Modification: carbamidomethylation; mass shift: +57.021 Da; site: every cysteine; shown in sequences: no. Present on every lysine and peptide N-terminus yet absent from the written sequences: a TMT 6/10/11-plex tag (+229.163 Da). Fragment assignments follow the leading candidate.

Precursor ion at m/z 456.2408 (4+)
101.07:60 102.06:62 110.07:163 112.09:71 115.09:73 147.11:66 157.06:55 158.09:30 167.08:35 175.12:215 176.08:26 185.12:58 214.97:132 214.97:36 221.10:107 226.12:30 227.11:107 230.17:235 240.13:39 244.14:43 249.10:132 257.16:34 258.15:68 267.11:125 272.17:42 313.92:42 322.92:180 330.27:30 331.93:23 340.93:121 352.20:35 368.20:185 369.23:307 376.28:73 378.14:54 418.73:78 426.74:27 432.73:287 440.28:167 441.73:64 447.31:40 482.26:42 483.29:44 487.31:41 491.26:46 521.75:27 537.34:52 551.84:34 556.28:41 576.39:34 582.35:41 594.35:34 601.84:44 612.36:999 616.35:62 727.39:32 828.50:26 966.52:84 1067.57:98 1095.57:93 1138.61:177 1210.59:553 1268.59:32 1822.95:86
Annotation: 102.06 imm E | 112.09 imm R-NH3 | 158.09 y1-NH3 | 175.12 y1 | 185.12 y3^2+ | 230.17 tag ion | 244.14 int(SR) | 272.17 y2 | 352.20 y3-NH3 | 369.23 y3 | 440.28 b2-NH3 | 521.75 y9^2+ | 537.34 b3-NH3 | 594.35 y5-H2O | 612.36 y5 | 727.39 y6 | 966.52 b7 | 1067.57 a8 | 1095.57 b8 | 1210.59 b9 | 1268.59 y11
Possible sequences:
1. ARPPEEGEDSRPPR, 0.99
Chemical formula: C73[13C]4H125N24[15N]O26
Monoisotopic mass: 1820.9332 Da
Mass error: +0.5 ppm
From protein: Histone-lysine N-methyltransferase 2D (KMT2D, O14686)
Residues whose order the peaks leave open: A1-P3, P4-E5, E6-G7, S10-R11

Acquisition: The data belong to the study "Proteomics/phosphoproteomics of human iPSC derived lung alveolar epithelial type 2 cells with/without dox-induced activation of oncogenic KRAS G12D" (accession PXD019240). Material from Homo sapiens was analysed. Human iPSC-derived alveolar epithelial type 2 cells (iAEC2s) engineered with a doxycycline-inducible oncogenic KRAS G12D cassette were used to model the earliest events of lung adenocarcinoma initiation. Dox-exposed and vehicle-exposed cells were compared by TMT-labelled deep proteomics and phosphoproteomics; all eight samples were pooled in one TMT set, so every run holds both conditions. Sample details: strain: iPSC line with NKX2-1 GFP and SFTPC tdTomato reporters; material: iPSC-derived alveolar epithelial type 2 cells; genotype: doxycycline-inducible KRAS G12D in AAVS1; extract: whole proteome; tmt mix: doxycycline vs vehicle. The digesting enzyme was trypsin. The experiment used Q Exactive HF-X as its mass spectrometer. Fragments with a clear isotope pattern were recalculated as singly charged ions.